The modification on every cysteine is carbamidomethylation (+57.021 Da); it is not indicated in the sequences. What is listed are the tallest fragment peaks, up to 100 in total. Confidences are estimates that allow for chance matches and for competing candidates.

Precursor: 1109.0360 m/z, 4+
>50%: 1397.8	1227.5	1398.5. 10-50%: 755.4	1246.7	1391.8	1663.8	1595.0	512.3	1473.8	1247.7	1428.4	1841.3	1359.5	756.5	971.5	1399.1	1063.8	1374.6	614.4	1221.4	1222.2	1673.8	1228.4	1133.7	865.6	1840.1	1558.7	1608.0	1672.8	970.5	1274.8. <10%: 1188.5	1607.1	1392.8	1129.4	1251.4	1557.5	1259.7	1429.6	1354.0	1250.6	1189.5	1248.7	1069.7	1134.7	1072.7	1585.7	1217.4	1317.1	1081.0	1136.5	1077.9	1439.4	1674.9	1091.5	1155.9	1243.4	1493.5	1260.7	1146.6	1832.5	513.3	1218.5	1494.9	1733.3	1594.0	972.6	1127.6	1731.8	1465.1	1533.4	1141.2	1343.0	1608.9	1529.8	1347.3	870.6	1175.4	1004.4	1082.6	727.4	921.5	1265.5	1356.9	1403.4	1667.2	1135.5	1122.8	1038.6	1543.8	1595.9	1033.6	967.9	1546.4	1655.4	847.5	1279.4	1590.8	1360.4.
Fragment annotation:
m/z 755.4: y7
m/z 870.6: y8 +D
m/z 971.5: y9 +T
m/z 1033.6: y18^2
m/z 1250.6: y22^2
m/z 614.4: b5
m/z 727.4: b6 +L
m/z 970.5: b8 +GW
m/z 1133.7: b9 +Y
m/z 1246.7: b10 +L
m/z 1672.8: b14
m/z 1072.7: b18^2
m/z 1141.2: b19^2 +H
m/z 1493.5: b25^2
m/z 1557.5: b26^2 +Q
m/z 1607.1: b27^2 +V
m/z 1663.8: b28^2 +L
m/z 1731.8: b29^2 +H
m/z 1840.1: b31^2 +TD
m/z 1397.8: b36^3
m/z 1091.5: y10-NH3
m/z 756.5: y7 M+1
m/z 972.6: y9 M+1
m/z 1134.7: b9 M+1
m/z 1247.7: b10 M+1
Putative peptide: DRNIDLGWYLPTLDTCPIHSDEELMQVLHTDPGIEDPK (0.99)
Precursor mass error: +3.5 ppm | Matched intensity: 35% | Bonds covered: 18 of 37 | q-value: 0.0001 | Source protein: Enoyl-CoA hydratase/isomerase domain-containing protein (Tb11.01.1910, Q383R4) | Position in protein: 737-774 | Order taken from the database: D1-D5, G7-W8, P11-D14, T15-C16, P17-I18, D21-M25, P32-D36, P37-K38

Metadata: The material is from Trypanosoma brucei brucei TREU927. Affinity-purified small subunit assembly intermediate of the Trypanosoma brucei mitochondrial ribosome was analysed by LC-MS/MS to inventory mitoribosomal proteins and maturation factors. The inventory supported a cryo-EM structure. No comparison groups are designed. Sample details: strain: TREU927; material: affinity-purified mitoribosomal small subunit assembly intermediate. The protein sample was treated with trypsin for digestion. The spectra were recorded on LTQ Orbitrap Elite. Low-resolution MS/MS; allow 0.5 m/z on fragment masses.